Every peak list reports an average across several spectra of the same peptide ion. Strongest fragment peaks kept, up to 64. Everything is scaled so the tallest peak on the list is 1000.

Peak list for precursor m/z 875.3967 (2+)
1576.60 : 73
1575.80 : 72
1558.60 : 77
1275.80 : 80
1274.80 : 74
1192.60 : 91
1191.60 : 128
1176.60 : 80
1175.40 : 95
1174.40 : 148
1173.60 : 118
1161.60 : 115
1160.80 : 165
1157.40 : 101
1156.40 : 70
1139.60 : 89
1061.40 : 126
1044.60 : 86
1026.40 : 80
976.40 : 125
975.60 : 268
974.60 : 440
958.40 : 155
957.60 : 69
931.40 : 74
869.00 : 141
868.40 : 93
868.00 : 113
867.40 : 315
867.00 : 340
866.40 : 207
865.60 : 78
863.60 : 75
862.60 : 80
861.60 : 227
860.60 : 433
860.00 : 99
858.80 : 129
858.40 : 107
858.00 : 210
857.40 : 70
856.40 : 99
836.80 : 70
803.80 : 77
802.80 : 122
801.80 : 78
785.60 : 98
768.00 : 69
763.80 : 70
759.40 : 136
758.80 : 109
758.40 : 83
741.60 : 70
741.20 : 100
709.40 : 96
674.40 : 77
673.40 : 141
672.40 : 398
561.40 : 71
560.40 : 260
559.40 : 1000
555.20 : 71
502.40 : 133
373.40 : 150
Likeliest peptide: TDDSGNWNGMIGEVVR (prob. 99%)
Modified residues: none; Explained intensity: 53%; Cleavages seen: 9 of 15; Residues whose order the peaks leave open: T1-G5, G9-M10
Interpreted peaks:
373.40  y3
502.40  y4
559.40  y5
560.40  y5 iso1
672.40  y6
673.40  y6 iso1
758.40  b7-H2O
759.40  b7-NH3
785.60  y7-H2O
860.60  y8
861.60  y8 iso1
866.40  p-H2O²⁺
957.60  y9-NH3
974.60  y9
975.60  y9 iso1
1061.40  b10-NH3
1160.80  y10
1173.60  b11-H2O
1191.60  b11
1192.60  b11 iso1
1274.80  y11
1558.60  b15-NH3
1575.80  b15

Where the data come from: This sample is of Danio rerio origin. The technique used to fragment the peptides was CID. The fragment scans are low resolution (about ±0.5 m/z).